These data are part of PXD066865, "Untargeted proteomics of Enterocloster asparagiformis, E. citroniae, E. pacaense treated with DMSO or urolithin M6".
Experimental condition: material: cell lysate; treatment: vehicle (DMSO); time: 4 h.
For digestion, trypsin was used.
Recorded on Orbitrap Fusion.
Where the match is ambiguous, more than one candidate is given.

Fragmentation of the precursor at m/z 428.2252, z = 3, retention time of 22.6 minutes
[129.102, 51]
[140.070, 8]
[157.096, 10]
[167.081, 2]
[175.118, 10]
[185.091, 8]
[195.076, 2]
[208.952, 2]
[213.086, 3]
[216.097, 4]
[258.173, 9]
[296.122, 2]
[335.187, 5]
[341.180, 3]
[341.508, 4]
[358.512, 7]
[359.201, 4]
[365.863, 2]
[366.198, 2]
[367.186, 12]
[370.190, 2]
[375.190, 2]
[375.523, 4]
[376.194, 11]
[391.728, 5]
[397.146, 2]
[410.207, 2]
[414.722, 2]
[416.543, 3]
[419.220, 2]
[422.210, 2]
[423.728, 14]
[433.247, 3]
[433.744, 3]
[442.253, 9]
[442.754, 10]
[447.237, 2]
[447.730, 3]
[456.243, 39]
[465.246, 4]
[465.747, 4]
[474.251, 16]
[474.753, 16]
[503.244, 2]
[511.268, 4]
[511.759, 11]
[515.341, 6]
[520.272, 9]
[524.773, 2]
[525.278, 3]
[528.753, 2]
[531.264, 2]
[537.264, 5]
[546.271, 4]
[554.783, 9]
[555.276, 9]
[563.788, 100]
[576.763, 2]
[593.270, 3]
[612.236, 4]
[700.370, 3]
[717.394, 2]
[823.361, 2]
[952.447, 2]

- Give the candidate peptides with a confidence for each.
  - GVSQGHSDAIRR 99%

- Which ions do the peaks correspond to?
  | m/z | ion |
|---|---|
| 129.102 | a2 |
| 157.096 | b2 |
| 175.118 | y1 |
| 216.097 | int(SQ) |
| 258.173 | y4++ |
| 359.201 | y6++ |
| 376.194 | y10+++ |
| 397.146 | int(GHSD) |
| 419.220 | y7-NH3++ |
| 447.237 | y8-H2O++ |
| 447.730 | y8-NH3++ |
| 456.243 | y8++ |
| 511.268 | y9-H2O++ |
| 511.759 | y9-NH3++ |
| 515.341 | y4 |
| 520.272 | y9++ |
| 546.271 | b11-NH3++ |
| 554.783 | b11++ |
| 555.276 | y10-NH3++ |
| 563.788 | y10++ |
| 700.370 | y6-NH3 |
| 717.394 | y6 |
| 952.447 | b10 |